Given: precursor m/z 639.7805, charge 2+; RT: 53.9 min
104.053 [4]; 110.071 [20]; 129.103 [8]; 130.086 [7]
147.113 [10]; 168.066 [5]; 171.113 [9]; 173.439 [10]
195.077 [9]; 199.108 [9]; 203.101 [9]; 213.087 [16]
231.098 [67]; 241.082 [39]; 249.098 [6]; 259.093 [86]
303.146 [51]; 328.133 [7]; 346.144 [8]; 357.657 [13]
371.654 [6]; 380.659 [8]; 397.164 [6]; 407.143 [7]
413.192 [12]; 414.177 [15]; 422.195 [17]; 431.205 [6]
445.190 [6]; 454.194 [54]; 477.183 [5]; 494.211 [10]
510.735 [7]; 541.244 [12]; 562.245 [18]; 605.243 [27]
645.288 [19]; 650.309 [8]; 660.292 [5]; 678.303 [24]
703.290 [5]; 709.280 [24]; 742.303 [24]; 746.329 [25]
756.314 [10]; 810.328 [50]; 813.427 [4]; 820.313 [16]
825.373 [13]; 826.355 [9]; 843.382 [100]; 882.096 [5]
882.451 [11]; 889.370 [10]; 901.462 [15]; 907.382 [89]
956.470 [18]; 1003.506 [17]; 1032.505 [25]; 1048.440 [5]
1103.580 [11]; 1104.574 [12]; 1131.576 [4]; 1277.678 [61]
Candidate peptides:
1. EELPTM[Oxidation]MQHF [very likely]
Theoretical neutral mass: 1277.5420 Da
Matched intensity: 67%
Cleavages seen: 7 of 9
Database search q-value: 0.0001
Neutral mass: 1277.546 Da
Order taken from the database: H9-F10
Peaks accounted for:
104.053  immonium M
110.071  immonium H
171.113  int(PT-CO)
199.108  int(PT)
231.098  a2
241.082  b2-H2O
259.093  b2
303.146  y2
328.133  int(PTM[Oxidation]-H2O)
346.144  int(PTM[Oxidation])
397.164  int(MQH)
407.143  int(M[Oxidation]MQ)
413.192  y3-H2O
414.177  y3-NH3
422.195  y7-CH4SO^2+
431.205  y3
445.190  y7-H2O^2+
454.194  y7^2+
477.183  int(PTM[Oxidation]M)
510.735  y8^2+
562.245  y4
605.243  int(PTM[Oxidation]MQ)
709.280  y5
742.303  int(PTM[Oxidation]MQH)
746.329  y6-CH4SO
810.328  y6
843.382  y7-CH4SO
889.370  y7-H2O
907.382  y7
956.470  y8-CH4SO

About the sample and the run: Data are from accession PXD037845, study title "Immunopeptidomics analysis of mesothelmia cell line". The biological material was derived from Homo sapiens. Undigested sample; no protease applied. Which instrument? Orbitrap Fusion.